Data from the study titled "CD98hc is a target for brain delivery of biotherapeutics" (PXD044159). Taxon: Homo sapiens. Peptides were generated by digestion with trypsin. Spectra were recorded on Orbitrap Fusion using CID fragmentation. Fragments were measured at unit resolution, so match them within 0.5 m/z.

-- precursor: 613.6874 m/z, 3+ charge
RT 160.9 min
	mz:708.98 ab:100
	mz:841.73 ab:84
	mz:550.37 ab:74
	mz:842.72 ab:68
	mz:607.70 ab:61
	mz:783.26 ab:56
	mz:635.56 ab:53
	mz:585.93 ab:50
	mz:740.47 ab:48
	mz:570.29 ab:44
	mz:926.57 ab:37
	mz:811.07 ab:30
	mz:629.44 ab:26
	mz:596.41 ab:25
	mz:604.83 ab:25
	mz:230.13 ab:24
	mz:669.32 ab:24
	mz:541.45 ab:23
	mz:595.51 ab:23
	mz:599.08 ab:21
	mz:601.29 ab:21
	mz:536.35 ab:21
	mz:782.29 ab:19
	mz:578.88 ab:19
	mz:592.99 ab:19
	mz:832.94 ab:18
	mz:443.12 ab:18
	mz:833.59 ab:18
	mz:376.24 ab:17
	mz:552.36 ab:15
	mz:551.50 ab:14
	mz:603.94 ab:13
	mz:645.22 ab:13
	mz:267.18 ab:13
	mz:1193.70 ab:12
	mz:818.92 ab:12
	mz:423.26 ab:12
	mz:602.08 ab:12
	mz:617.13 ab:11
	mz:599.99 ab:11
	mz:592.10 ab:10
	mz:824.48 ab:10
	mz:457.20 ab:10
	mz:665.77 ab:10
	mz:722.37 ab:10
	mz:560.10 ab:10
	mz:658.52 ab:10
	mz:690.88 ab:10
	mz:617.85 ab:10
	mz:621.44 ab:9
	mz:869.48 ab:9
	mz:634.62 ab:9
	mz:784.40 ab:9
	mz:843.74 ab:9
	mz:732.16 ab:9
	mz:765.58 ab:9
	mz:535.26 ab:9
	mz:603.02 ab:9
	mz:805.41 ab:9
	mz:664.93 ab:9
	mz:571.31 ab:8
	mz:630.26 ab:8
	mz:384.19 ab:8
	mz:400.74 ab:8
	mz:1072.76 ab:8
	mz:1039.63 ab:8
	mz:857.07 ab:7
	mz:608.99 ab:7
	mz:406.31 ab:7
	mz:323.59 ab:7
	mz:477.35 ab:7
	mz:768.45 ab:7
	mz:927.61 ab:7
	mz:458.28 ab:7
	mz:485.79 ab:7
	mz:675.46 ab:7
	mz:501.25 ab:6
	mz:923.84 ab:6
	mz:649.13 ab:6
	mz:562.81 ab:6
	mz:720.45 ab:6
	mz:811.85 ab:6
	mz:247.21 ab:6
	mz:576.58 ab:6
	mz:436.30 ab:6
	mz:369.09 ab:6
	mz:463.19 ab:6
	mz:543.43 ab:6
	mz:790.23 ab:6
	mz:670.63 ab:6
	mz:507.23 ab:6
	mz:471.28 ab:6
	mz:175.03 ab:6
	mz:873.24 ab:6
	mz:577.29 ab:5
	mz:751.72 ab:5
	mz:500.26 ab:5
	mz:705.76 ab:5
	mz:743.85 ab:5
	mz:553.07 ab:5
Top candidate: (tmt)-FRLPGLGEAVFFTR
Probability: 0.99
Modifications: a TMT 6/10/11-plex tag on the N-terminus | Calculated mass: 1838.0406 Da | Precursor error: -0.1 ppm | Intensity explained: 42% | Bond coverage: 11 of 13 | Source protein: Autophagy-related protein 9A (ATG9A, Q7Z3C6) | Residues: 232-245 | Measured neutral mass: 1838.040 Da
Matched peaks:
175.03  y1
267.18  b2 2+
400.74  b5 2+
406.31  y3-NH3
423.26  y3
485.79  b7 2+
541.45  b8-H2O 2+
550.37  b8 2+
552.36  y4-H2O
570.29  y4
571.31  y4 M+1
585.93  b9 2+
607.70  parent-H2O 3+
629.44  b3-NH3
630.26  b3-NH3 M+1
635.56  b10 2+
669.32  y5
708.98  b11 2+
722.37  y6-H2O
732.16  y13 2+
740.47  y6
832.94  b13 2+
869.48  y7
926.57  y8
927.61  y8 M+1
1039.63  y9
1193.70  y11